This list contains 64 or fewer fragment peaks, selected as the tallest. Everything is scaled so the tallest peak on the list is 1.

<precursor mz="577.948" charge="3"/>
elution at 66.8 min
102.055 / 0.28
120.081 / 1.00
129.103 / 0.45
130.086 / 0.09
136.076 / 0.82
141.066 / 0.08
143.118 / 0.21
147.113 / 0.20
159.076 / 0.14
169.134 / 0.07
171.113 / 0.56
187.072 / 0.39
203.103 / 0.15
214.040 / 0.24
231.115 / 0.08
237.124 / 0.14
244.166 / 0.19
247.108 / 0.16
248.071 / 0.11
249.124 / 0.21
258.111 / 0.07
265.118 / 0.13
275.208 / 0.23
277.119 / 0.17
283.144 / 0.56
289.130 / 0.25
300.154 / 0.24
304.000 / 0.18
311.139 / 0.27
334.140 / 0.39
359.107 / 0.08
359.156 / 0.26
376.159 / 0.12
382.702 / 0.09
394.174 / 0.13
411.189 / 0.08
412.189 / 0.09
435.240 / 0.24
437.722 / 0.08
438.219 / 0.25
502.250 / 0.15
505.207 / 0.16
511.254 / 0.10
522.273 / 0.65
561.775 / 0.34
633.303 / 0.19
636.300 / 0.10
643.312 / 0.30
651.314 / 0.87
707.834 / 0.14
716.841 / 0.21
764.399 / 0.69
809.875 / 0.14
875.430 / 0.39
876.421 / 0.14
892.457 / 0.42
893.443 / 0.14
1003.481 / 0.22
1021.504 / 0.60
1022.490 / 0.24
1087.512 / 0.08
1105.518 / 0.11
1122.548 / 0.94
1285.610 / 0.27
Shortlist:
* LGEFYTEQIESC[+57.0215]KK | 0.99
PTMs: carbamidomethylation on C12; Calculated monoisotopic mass: 1730.8185 Da; Intensity explained: 87%; Backbone bonds with an ion: 13 of 13; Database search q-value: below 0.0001; Neutral mass: 1730.822 Da; Order not shown by the fragments: none
What each peak is:
mz,ion
120.081,F immonium
1122.548,y9
651.314,y5
136.076,Y immonium
764.399,y6
522.273,y4
1021.504,y8
171.113,b2
283.144,internal FY-CO
129.103,y1-H2O
892.457,y7
875.430,y7-NH3
334.140,internal GEF
187.072,internal GE
561.775,y9++
643.312,y10++
102.055,E immonium
1285.610,y10
311.139,internal FY
359.156,internal TEQ
438.219,y7-NH3++
300.154,b3
435.240,y3
275.208,y2
1003.481,y8-H2O
249.124,internal EF-CO
716.841,y11++
143.118,a2
147.113,y1
633.303,y5-H2O
277.119,internal EF
505.207,internal ESC[+57.0215]K
247.108,internal YT-H2O
502.250,y8-H2O++
707.834,y11-H2O++
237.124,internal YT-CO
159.076,internal GE-CO
809.875,y13++
265.118,internal YT
394.174,internal FYT-H2O
1105.518,y9-NH3
248.071,internal SC[+57.0215]
511.254,y8++
382.702,y6++
130.086,y1-NH3
412.189,internal FYT
437.722,y7-H2O++
258.111,internal EQ

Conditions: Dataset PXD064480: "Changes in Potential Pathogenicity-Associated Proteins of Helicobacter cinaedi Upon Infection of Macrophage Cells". This sample is of Helicobacter cinaedi CCUG 18818 = ATCC BAA-847 origin. Conditions of this sample: strain: ATCC BAA-847. Proteins were subjected to digestion with trypsin. Measurements were performed with Q Exactive HF as the instrument.